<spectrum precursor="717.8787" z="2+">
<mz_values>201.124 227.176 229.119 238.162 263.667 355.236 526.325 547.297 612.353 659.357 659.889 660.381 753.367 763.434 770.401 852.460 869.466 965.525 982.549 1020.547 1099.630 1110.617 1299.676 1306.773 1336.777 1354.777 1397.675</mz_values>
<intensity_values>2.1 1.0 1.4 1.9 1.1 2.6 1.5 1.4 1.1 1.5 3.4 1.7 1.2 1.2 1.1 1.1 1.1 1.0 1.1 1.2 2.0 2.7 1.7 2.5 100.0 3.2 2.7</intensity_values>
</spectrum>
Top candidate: LLQLVEDR[+6.0201]GS[+79.9663]GR[+6.0201] [0.90]
PTMs: a heavy SILAC label on R8, phosphorylation on S10 and a heavy SILAC label on R12
Elemental formula: C44[13C]12H100N19O22P
Calculated monoisotopic mass: 1433.7431 Da
Error: -0.1 ppm
Matched intensity: 11%
Organism: Homo sapiens
Precursor neutral mass: 1433.743 Da
Ions assigned: 238.162 is y2 | 227.176 is b2 | 355.236 is b3 | 526.325 is y5-H3PO4 | 770.401 is y7-H3PO4 | 869.466 is y8-H3PO4 | 982.549 is y9-H3PO4 | 1110.617 is y10-H3PO4 | 612.353 is y11-H3PO4 2+ | 1099.630 is b10-H3PO4

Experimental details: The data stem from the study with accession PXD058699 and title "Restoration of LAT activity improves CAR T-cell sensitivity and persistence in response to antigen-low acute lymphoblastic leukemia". The analysed material came from Homo sapiens. The peptides come from proteins digested with trypsin. MS/MS acquired on Q Exactive HF-X. Charge deconvolution was applied to those fragments whose charge was readable.